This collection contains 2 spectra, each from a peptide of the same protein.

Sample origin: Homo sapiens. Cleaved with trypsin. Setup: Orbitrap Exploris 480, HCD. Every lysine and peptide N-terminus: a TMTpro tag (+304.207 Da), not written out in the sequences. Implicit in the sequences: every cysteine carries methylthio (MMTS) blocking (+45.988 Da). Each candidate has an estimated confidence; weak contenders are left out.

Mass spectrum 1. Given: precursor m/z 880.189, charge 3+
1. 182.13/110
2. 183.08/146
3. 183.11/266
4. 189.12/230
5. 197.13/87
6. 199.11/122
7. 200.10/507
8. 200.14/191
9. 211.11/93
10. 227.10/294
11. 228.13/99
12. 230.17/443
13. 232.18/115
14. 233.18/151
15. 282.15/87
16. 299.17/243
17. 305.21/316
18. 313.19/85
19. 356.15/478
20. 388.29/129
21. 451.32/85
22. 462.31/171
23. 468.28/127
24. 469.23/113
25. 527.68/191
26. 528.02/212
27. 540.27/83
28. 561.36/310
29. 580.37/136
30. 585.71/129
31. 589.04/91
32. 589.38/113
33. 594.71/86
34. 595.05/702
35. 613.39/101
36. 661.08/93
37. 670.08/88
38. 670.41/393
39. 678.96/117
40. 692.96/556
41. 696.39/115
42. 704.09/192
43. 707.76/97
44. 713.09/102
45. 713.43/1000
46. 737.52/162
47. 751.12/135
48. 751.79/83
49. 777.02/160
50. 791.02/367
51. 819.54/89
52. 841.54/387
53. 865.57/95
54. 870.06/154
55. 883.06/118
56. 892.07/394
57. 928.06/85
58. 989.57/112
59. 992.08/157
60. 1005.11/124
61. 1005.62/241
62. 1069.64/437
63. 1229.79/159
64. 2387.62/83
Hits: {"KQSKPVTTPEEIAQVA": "99%"}
Marked peaks:
  189.12 y2 +VA
  737.52 b1 +K
  865.57 b2 +Q
  692.96 b4++ +SK
  791.02 b6++ +PV
  841.54 b7++ +T
  892.07 b8++ +T
  1005.11 b10++ +PE
  1069.64 b11++ +E
  299.17 y3-H2O
  883.06 b8-H2O++
  313.19 internal-IAQ
  356.15 internal-PEE
  469.23 internal-PEEI
  540.27 internal-PEEIA
  305.21 intact tag
  1005.62 b10++ iso1

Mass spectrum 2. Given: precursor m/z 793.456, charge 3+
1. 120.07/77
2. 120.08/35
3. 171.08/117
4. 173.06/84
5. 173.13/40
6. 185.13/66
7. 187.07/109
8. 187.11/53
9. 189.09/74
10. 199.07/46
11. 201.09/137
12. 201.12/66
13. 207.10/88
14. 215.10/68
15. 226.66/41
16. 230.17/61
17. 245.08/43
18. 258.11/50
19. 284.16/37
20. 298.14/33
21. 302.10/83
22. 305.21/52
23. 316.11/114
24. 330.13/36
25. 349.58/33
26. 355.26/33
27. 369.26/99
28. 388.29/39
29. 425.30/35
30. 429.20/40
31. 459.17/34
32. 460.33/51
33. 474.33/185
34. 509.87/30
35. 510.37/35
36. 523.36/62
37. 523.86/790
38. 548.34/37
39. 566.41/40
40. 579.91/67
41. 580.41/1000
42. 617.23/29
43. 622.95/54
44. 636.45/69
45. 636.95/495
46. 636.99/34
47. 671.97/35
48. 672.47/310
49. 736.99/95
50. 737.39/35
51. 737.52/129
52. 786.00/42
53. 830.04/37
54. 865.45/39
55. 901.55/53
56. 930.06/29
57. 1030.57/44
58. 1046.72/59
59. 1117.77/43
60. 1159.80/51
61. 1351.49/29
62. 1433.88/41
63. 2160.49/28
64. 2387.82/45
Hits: {"KPLVIIAEDVDGEALST": "99%"}
Marked peaks:
  120.07 y1 +T
  207.10 y2 +S
  369.26 b1++ +K
  474.33 b3++ +PL
  1046.72 b4 +V
  523.86 b4++
  1159.80 b5 +I
  580.41 b5++
  636.95 b6++ +I
  672.47 b7++ +A
  736.99 b8++ +E
  901.55 b11++ +DVD
  930.06 b12++ +G
  189.09 y2-H2O
  173.06 internal-DG
  173.13 internal-LS-CO
  185.13 internal-IA
  187.07 internal-GE
  187.11 internal-DV-CO
  201.09 internal-AE
  201.12 internal-LS
  215.10 internal-DV
  245.08 internal-ED
  258.11 internal-GEA
  302.10 internal-DGE
  316.11 internal-AED
  330.13 internal-DVD
  429.20 internal-IAED
  459.17 internal-EDVD
  305.21 intact tag

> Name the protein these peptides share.
60 kDa heat shock protein, mitochondrial (HSPD1, P10809).

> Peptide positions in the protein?
KQSKPVTTPEEIAQVA (157-172), KPLVIIAEDVDGEALST (269-285).

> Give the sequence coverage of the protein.
The covered part amounts to 33 of 573 residues (6%).